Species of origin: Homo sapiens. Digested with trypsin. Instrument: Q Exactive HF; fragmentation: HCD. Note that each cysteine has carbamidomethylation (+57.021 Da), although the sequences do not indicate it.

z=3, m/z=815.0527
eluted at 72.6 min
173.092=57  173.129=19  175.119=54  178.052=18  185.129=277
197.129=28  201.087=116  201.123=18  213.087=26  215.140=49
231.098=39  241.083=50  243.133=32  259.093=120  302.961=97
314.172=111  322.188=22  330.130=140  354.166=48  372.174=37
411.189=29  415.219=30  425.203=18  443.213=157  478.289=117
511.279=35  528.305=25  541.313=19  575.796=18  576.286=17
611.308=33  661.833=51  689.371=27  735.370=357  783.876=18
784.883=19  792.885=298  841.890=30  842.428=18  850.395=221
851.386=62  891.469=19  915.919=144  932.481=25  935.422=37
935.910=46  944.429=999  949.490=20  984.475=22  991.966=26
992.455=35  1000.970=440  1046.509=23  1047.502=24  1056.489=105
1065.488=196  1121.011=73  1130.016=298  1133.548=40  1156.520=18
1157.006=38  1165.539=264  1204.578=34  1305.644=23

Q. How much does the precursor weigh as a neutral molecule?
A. The m/z less the proton mass (1.00728), all multiplied by 3, is 2442.136 Da.

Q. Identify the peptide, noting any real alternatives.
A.
1. IAEELGMDDFTASNGWLDRFR: 0.99

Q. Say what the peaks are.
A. 173.092 internal TA, 175.119 y1, 185.129 b2, 201.087 internal AE, 215.140 internal EL-CO, 231.098 internal EE-CO, 241.083 internal EE-H2O, 243.133 internal EL, 259.093 internal EE, 314.172 b3, 322.188 y2, 330.130 internal AEE, 354.166 internal EEL-H2O, 372.174 internal EEL, 415.219 a4, 425.203 b4-H2O, 443.213 b4, 478.289 y3, 575.796 y9++, 576.286 y4-NH3, 611.308 y10++, 661.833 y11++, 689.371 y5-NH3, 735.370 y12++, 783.876 y13-H2O++, 792.885 y13++, 841.890 y14-NH3++, 850.395 y14++, 915.919 y15++, 932.481 y7-NH3, 935.422 y16-H2O++, 935.910 y16-NH3++, 944.429 y16++, 949.490 y7, 991.966 y17-H2O++, 992.455 y17-NH3++, 1000.970 y17++, 1046.509 y8-NH3, 1056.489 y18-H2O++, 1065.488 y18++, 1121.011 y19-H2O++, 1130.016 y19++, 1133.548 y9-NH3, 1156.520 y20-H2O++, 1157.006 y20-NH3++, 1165.539 y20++, 1204.578 y10-NH3, 1305.644 y11-NH3

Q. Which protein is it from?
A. Major centromere autoantigen B (CENPB, P07199), residues 107 to 127.